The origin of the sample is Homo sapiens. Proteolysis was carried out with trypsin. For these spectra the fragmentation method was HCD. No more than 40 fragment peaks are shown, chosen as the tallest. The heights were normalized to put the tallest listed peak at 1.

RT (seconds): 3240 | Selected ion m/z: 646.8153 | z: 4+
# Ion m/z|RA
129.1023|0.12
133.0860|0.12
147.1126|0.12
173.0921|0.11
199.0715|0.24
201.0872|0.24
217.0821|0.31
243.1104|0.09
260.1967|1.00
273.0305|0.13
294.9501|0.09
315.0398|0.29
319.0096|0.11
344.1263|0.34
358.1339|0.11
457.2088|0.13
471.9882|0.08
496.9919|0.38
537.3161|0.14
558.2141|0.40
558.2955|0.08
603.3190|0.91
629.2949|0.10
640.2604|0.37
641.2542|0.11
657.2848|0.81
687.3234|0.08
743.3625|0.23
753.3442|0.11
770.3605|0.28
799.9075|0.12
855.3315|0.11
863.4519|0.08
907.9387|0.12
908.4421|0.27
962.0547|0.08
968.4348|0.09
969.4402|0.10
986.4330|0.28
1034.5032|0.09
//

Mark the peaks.
147.1126 y1 +K
260.1967 y2 +I
603.3190 y5 +PMD
1034.5032 y9
743.3625 y13²⁺
799.9075 y14²⁺ +I
907.9387 y16²⁺ +SE
201.0872 b2 +AE
558.2141 b5 +NQD
657.2848 b6 +V
770.3605 b7 +I
986.4330 b9 +SE
129.1023 y1-H2O
640.2604 b6-NH3
753.3442 b7-NH3
968.4348 b9-H2O
173.0921 a2
199.0715 int(SE-H2O)
217.0821 int(SE)
243.1104 int(NQ)
344.1263 int(PMD)
358.1339 int(NQD)
457.2088 int(PMDI)
969.4402 b9-H2O+i

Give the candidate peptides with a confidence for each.
AENQDVISEILNSHGNIM(ox)PMDIK
Reliability: 0.99

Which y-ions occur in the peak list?
y1, y2, y5, y9, y13, y14 and y16.

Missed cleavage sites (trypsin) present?
Missed sites: 0.